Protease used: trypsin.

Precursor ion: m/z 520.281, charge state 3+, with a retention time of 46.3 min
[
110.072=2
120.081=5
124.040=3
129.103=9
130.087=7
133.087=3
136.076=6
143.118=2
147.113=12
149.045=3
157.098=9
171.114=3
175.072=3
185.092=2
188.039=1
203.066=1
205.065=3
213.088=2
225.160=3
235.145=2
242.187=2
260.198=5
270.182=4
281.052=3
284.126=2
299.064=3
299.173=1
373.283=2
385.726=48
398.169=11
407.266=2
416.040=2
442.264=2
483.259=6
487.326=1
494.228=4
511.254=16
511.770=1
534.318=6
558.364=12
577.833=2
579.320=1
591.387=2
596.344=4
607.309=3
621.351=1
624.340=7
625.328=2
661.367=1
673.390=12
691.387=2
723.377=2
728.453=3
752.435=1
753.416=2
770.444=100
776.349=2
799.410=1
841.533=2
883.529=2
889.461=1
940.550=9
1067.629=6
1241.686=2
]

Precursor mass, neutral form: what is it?
Neutral mass: 1557.821 Da; formula: (m/z − 1.00728) × 3.

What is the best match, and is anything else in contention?
IGM[+15.9949]SSPELHAIFLK
Reliability: 0.99
Close rivals: nothing close

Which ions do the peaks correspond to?
147.113,y1 +K
260.198,y2 +L
407.266,y3 +F
591.387,y5 +AI
728.453,y6 +H
841.533,y7 +L
1067.629,y9 +PE
534.318,y9 2+
577.833,y10 2+ +S
1241.686,y11 +S
621.351,y11 2+
723.377,y13 2+ +GM[+15.9949]
171.114,b2 +IG
129.103,y1-H2O
130.087,y1-NH3
242.187,y2-H2O
143.118,a2
110.072,imm. H
120.081,imm. F